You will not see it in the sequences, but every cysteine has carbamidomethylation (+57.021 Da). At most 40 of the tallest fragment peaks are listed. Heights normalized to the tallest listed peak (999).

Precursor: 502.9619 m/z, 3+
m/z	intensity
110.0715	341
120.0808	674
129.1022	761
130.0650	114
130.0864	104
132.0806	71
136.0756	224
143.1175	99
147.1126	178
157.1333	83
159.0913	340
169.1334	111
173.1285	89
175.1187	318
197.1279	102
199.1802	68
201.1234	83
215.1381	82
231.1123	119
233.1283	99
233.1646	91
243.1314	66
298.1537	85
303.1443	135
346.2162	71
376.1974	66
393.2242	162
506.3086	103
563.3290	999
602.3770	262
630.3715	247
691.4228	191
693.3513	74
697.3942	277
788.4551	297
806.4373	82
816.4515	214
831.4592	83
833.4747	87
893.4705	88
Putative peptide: LGFRGVWKGLFAR
Confidence: 0.99
Mods: none | Calculated monoisotopic mass: 1505.8619 Da | Mass error: +1.3 ppm | Explained intensity: 56% | Protein match: Solute carrier family 25 member 3 (Slc25a3, Q8VEM8) | Position in protein: 301-313 | Species: Mus musculus
Ions assigned: 120.0808 Imm-F | 143.1175 a2 | 159.0913 Imm-W | 175.1187 y1 | 346.2162 y6^2 | 376.1974 y3-NH3 | 393.2242 y3 | 506.3086 y4 | 563.3290 y5 | 602.3770 a6 | 630.3715 b6 | 691.4228 y6 | 697.3942 y12^2 | 788.4551 a7 | 816.4515 b7

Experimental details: The sample was taken from Mus musculus. Sample details: genotype: wild type. Digestion was done with trypsin. Instrument: Q Exactive Plus; fragmentation: HCD.